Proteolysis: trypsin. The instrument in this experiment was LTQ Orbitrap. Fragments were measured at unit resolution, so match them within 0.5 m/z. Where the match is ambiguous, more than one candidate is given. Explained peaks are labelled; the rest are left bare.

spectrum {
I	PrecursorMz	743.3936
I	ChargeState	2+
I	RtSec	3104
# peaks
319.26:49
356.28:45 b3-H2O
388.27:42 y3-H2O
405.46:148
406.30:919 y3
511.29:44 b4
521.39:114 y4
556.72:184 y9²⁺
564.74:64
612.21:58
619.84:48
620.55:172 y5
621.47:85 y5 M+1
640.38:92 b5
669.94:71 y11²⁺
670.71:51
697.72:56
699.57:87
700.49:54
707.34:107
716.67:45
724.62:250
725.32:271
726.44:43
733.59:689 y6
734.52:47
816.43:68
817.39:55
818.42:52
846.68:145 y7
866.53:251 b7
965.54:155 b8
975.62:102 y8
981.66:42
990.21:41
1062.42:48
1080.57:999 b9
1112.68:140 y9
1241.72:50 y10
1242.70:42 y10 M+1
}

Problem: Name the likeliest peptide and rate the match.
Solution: FPEHELIVDPQR[Label:13C(6)] (prob. 0.99)

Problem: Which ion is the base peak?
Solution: The identity of the m/z 1080.57 peak is b9: the first 9 residues (FPEHELIVD), charge 1+.

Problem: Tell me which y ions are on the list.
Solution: y3, y4, y5, y6, y7, y8, y9, y10 and y11.

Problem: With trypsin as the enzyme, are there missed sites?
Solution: None present.

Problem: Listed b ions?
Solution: b4, b5, b7, b8 and b9.